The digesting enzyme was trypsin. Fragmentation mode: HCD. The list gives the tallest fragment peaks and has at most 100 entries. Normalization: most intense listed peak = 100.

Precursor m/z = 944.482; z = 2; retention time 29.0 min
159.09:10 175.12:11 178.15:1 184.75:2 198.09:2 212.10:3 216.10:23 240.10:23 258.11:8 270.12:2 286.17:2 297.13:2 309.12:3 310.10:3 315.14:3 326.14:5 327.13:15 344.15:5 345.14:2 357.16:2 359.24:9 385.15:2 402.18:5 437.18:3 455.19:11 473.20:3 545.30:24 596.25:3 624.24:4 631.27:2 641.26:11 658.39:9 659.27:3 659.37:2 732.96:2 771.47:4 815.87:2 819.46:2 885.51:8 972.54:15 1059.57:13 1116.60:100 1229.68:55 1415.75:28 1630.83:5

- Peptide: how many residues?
  17 residues long.

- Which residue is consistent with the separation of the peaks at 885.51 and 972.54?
  The residue mass of serine (S) is 87.03, which matches the gap of 87.03.

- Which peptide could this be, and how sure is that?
  EQSQWLGSSNLLGEALR [99%]

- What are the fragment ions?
  m/z 159.09: immonium W
m/z 175.12: y1
m/z 198.09: internal-QS-H2O
m/z 216.10: internal-QS
m/z 240.10: b2-H2O
m/z 258.11: b2
m/z 315.14: internal-QW
m/z 326.14: internal-QSQ-H2O
m/z 327.13: b3-H2O
m/z 344.15: internal-QSQ
m/z 345.14: b3
m/z 359.24: y3
m/z 402.18: internal-SQW
m/z 455.19: b4-H2O
m/z 473.20: b4
m/z 545.30: y5
m/z 641.26: b5-H2O
m/z 658.39: y6
m/z 659.27: b5
m/z 771.47: y7
m/z 885.51: y8
m/z 972.54: y9
m/z 1059.57: y10
m/z 1116.60: y11
m/z 1229.68: y12
m/z 1415.75: y13
m/z 1630.83: y15

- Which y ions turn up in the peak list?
  y1, y3, y5, y6, y7, y8, y9, y10, y11, y12, y13 and y15.